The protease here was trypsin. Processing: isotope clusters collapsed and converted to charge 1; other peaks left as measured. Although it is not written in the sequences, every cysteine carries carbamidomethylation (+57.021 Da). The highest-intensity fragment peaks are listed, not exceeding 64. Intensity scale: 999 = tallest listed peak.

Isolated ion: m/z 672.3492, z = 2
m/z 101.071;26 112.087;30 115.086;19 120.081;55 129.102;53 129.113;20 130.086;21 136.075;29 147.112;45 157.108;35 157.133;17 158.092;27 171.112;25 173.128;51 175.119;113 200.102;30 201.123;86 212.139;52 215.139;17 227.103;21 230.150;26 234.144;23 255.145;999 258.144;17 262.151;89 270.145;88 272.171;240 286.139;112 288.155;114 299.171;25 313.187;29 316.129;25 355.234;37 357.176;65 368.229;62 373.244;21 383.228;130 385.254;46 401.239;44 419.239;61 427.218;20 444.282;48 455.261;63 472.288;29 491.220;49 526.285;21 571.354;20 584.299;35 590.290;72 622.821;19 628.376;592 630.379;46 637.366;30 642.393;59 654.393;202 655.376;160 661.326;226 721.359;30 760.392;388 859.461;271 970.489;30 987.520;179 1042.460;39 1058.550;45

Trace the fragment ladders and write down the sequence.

The precursor is at m/z 672.3492, its charge is 2+, and its neutral mass is 1342.684 Da.

y fragments, read from the C-terminus, starting with one water and one proton (19.018):
y1 175.119: +156.101 = R
y2 262.151: +87.032 = S
y4 491.220: +229.069 = a gap that may be D + N (this step gives no order)
y5 590.290: +99.070 = V
y6 661.326: +71.036 = A
y7 760.392: +99.066 = V
y8 859.461: +99.069 = V
y9 987.520: +128.059 = Q
y10 1058.550: +71.030 = A
From the last y ion to the whole peptide (MH+): 285.14 = a gap that may be E + R, or V + W (this step gives no order)

b ions in order from the N-terminus, measured from a proton (1.007):
b(n) 286.139: +285.132 = a gap that may be E + R, or V + W (this step gives no order)
b(n) 357.176: +71.037 = A
b(n) 584.299: +227.123 = a gap that may be A + R, or L/I + N, or Q + V (this step gives no order)

So far the sequence reads <gap 285.132>AQVVAV<gap 229.069>SR, with masses in place of the unread parts.

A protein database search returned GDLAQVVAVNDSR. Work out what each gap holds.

GDL accounts for the 285.132 gap (calc. 285.132).
ND accounts for the 229.069 gap (calc. 229.070).
The whole peptide comes to 1342.684 Da, against 1342.684 measured.

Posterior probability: 99%
Annotation:
  760.392 y7
  859.461 y8
  661.326 y6
  987.520 y9
  175.119 y1
  286.139 b3
  262.151 y2
  590.290 y5
  357.176 b4
  491.220 y4
  1058.550 y10
  157.108 y1-H2O
  584.299 b6
  970.489 y9-NH3
  112.087 R-NH3 immonium
  313.187 internal-LAQ
  158.092 y1-NH3
  101.071 Q immonium
  299.171 internal-AQV
  129.113 R immonium
  258.144 a3